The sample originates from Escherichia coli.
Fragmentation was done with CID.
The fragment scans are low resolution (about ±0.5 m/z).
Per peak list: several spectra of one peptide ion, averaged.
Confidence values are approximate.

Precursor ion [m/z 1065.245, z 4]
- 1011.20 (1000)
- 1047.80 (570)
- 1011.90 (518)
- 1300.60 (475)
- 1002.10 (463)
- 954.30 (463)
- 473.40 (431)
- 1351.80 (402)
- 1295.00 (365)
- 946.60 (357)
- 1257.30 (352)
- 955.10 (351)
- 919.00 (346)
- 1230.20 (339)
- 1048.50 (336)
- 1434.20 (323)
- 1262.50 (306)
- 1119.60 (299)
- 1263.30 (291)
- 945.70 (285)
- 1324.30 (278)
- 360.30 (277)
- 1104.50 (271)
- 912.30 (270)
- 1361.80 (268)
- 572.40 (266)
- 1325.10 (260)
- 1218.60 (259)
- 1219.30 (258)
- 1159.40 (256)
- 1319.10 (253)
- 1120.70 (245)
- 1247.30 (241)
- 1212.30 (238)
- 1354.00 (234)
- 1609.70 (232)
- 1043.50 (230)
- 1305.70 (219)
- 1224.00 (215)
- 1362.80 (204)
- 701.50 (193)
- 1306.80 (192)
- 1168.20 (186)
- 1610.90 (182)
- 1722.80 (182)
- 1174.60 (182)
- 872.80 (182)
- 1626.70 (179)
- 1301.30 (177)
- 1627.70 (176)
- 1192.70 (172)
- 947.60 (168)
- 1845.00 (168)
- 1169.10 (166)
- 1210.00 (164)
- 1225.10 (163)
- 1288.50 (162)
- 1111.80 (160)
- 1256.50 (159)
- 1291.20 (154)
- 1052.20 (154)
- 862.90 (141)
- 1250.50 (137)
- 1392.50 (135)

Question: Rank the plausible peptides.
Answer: {"QAADEVLAGQHDDEFPLAIWQTGSGTQSNMNMNEVLANR": "99%"}

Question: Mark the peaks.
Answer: 360.30 (y3) | 473.40 (y4) | 572.40 (y5) | 701.50 (y6) | 912.30 (y17(2+)) | 919.00 (b17(2+)) | 946.60 (y8) | 947.60 (y8 M+1) | 1002.10 (b19-H2O(2+)) | 1011.20 (b19(2+)) | 1043.50 (y9-NH3) | 1104.50 (b20(2+)) | 1119.60 (y20(2+)) | 1159.40 (b21-H2O(2+)) | 1168.20 (b21(2+)) | 1174.60 (y10-NH3) | 1218.60 (b22(2+) or b12-NH3) | 1247.30 (b23(2+)) | 1305.70 (y11) | 1306.80 (y11 M+1) | 1319.10 (b25(2+)) | 1354.00 (y37(3+)) | 1392.50 (y12) | 1609.70 (b15-NH3) | 1626.70 (b15) | 1627.70 (b15 M+1)

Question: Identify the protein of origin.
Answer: Fumarate hydratase class II (fumC, P05042), residues 75 to 113.

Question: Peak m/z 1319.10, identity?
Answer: m/z 1319.10 is assigned as b25(2+), that is, the first 25 residues (QAADEVLAGQHDDEFPLAIWQTGSG), charge 2+.

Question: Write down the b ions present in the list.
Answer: b15, b17, b19, b20, b21, b23 and b25.